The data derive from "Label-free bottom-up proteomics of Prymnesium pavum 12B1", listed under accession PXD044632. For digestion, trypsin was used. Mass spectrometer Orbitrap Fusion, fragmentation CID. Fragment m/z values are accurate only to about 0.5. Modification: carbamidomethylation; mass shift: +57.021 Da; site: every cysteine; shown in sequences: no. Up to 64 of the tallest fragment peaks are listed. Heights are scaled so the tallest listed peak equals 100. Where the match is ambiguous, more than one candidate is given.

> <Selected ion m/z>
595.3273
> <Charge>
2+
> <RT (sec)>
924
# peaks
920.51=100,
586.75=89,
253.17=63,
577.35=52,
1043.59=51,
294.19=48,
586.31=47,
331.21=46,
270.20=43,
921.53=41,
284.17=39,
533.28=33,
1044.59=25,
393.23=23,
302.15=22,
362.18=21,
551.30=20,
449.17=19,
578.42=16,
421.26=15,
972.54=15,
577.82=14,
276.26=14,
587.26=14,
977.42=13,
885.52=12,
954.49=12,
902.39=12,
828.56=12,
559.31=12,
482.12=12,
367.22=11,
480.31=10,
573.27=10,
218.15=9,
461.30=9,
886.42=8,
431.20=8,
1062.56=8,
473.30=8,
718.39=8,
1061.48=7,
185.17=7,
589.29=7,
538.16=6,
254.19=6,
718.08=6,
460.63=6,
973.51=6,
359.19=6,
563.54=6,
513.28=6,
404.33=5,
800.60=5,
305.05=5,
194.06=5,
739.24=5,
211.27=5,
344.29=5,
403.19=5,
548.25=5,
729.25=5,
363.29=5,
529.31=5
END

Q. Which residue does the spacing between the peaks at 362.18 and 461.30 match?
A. The residue matching the gap of 99.12 is valine (V), residue mass 99.07.

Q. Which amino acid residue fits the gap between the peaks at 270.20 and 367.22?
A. The peaks are 97.02 apart, matching proline (P) with residue mass 97.05.

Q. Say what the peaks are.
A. 218.15 y2 | 362.18 y4 | 461.30 y5 | 548.25 y6 | 920.51 y10 | 270.20 b2 | 367.22 b3 | 828.56 b8 | 885.52 b9 | 972.54 b10 | 1043.59 b11 | 344.29 y4-H2O | 718.39 y8-H2O | 902.39 y10-H2O | 253.17 b2-NH3 | 954.49 b10-H2O | 586.75 prec-H2O++ | 363.29 y4 13C | 886.42 b9 13C | 921.53 y10 13C | 973.51 b10 13C | 1044.59 b11 13C

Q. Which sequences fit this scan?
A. LRPSTSSVGSAK (prob. 0.99)

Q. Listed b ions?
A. b2, b3, b8, b9, b10 and b11.

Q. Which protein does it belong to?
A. Uncharacterized protein (AB1Y20_010634, A0AB34IQ97), residues 143 to 154.

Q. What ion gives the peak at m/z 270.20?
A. Identity of m/z 270.20: b2 - the first 2 residues (LR), charge 1+.